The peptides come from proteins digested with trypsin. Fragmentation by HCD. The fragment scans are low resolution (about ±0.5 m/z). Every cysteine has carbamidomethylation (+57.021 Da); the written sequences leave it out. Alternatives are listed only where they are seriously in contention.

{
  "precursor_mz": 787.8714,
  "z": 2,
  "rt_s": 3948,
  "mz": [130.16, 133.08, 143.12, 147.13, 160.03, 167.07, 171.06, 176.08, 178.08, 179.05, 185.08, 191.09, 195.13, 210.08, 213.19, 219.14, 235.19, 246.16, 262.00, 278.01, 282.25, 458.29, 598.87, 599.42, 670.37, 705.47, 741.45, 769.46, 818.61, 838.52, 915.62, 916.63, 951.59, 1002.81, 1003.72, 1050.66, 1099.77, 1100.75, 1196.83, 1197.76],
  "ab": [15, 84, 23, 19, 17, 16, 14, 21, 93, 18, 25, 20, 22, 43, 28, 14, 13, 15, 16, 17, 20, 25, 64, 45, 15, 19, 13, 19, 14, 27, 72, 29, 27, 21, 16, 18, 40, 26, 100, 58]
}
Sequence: SMCPPSPLGCELVK (confident, 99%)
Modifications: only the fixed ones; Termini: one end was not made by the enzyme
Identified fragments:
130.16  y1-NH3
147.13  y1
191.09  a2
219.14  b2
246.16  y2
458.29  b4-H2O
598.87  y11++
705.47  y6
818.61  y7
915.62  y8
916.63  y8 iso1
1002.81  y9
1003.72  y9 iso1
1099.77  y10
1100.75  y10 iso1
1196.83  y11
1197.76  y11 iso1